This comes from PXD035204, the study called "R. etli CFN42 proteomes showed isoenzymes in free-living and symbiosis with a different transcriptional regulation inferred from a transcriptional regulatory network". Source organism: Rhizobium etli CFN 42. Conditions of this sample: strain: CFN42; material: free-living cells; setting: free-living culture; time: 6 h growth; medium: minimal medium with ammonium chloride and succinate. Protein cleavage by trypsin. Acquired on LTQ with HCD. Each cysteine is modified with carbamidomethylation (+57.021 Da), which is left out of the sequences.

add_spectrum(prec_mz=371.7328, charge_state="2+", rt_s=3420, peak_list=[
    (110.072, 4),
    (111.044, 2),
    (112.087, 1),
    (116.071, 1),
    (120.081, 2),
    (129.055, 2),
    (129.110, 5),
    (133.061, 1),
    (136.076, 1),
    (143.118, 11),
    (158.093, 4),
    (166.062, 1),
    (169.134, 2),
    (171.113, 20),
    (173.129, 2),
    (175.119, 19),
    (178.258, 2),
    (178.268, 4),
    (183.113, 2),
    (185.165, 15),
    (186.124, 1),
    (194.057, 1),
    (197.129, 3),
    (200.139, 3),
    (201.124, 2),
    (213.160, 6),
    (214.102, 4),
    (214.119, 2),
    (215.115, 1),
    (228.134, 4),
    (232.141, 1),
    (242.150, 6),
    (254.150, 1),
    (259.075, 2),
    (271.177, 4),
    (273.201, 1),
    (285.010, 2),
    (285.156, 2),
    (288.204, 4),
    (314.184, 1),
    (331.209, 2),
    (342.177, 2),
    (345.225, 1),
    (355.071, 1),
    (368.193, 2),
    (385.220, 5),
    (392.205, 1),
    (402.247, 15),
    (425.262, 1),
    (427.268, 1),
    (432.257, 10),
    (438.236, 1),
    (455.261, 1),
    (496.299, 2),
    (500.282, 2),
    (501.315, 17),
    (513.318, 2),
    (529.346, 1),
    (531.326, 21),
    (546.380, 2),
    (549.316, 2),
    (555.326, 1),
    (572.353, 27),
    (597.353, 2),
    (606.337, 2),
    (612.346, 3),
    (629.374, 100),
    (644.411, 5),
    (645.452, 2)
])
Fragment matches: 175.12: y1, 288.20: y2, 402.25: y3, 501.32: y4, 572.35: y5, 629.37: y6, 171.11: b2, 242.15: b3, 455.26: b5, 158.09: y1-NH3, 271.18: y2-NH3, 385.22: y3-NH3, 555.33: y5-NH3, 612.35: y6-NH3, 438.24: b5-NH3, 143.12: a2, 427.27: a5, 186.12: int VN-CO, 200.14: int NL-CO, 214.12: int VN, 228.13: int NL, 285.16: int AVN, 342.18: int GAVN, 112.09: imm(R-NH3)
ID: LGAVNLR
Est. probability: 0.99
Alternative assignments: none in contention
Mods: none | Formula: C32H59N11O9 | Calculated monoisotopic mass: 741.4497 Da | Error: +1.8 ppm | Explained intensity: 66% | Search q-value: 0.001 | Protein's organism: Rhizobium etli | Neutral mass: 741.451 Da